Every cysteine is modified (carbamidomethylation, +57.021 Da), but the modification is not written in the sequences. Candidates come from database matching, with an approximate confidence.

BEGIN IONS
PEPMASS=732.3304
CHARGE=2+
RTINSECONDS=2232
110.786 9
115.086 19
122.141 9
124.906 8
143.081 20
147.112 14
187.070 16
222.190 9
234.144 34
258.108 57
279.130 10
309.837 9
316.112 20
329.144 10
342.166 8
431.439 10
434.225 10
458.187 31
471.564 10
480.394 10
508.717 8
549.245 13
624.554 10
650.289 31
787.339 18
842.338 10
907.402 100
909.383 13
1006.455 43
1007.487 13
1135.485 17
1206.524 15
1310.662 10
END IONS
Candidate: AADAEVEQTDAESK
Estimated probability: 0.99
Formula: C58H94N16O28
Monoisotopic mass: 1462.6423 Da
Species: Homo sapiens
Measured neutral mass: 1462.646 Da
Annotation:
147.112 y1
234.144 y2
434.225 y4
549.245 y5
650.289 y6
907.402 y8
1006.455 y9
143.081 b2
258.108 b3
329.144 b4
458.187 b5
115.086 a2
187.070 int(AD)
316.112 int(DAE)

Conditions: The sample was taken from Homo sapiens. Ions fragmented via HCD.